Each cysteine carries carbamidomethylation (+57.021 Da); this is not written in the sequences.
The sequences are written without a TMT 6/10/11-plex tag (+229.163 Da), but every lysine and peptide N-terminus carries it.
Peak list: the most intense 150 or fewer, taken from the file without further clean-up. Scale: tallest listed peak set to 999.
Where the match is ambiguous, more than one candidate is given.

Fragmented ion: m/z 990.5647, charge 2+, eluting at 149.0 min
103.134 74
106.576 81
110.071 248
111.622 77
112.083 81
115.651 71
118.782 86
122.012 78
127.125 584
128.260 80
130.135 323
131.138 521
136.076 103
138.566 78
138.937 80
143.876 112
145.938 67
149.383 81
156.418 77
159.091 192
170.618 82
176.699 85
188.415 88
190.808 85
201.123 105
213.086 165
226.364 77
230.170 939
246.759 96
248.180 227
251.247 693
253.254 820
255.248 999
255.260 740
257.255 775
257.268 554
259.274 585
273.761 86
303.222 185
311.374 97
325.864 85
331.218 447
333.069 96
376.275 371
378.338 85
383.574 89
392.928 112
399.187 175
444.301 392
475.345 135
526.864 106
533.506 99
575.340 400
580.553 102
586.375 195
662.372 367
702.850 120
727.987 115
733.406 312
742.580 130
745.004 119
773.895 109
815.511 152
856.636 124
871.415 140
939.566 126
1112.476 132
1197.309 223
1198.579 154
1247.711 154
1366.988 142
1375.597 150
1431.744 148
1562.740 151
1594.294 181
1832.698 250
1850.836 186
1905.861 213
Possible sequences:
1) TLMSAPDSVVFQVK - firm
Modified residues: only the fixed ones
Elemental formula: C84[13C]8H152N18[15N]2O25S
Monoisotopic mass: 1979.1167 Da
Share of listed intensity explained: 31%
Backbone bonds with an ion: 7 of 13
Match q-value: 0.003
From protein: Uncharacterized protein (MGAL_10B068436, A0A8B6HIH3)
Peak labels: 127.125 (reporter), 130.135 (reporter), 131.138 (reporter), 230.170 (intact tag), 303.222 (a1), 331.218 (b1), 376.275 (y1), 444.301 (b2), 475.345 (y2), 575.340 (b3), 586.375 (y3-NH3), 662.372 (b4), 733.406 (b5), 1247.711 (y9)

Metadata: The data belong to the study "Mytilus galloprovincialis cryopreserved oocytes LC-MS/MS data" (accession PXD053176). The biological material was derived from Mytilus galloprovincialis. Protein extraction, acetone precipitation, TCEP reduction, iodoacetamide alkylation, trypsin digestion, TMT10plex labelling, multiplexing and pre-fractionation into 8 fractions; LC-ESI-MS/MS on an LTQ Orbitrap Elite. Experimental condition: material: oocytes; multiplexed conditions: seawater control, DMSO 1.5 M, ethylene glycol 1.5 M, each cryoprotectant with flash freezing or monitored slow freezing; fraction: 7. Digestion was done with trypsin. Tandem mass spectra were obtained on LTQ Orbitrap Elite.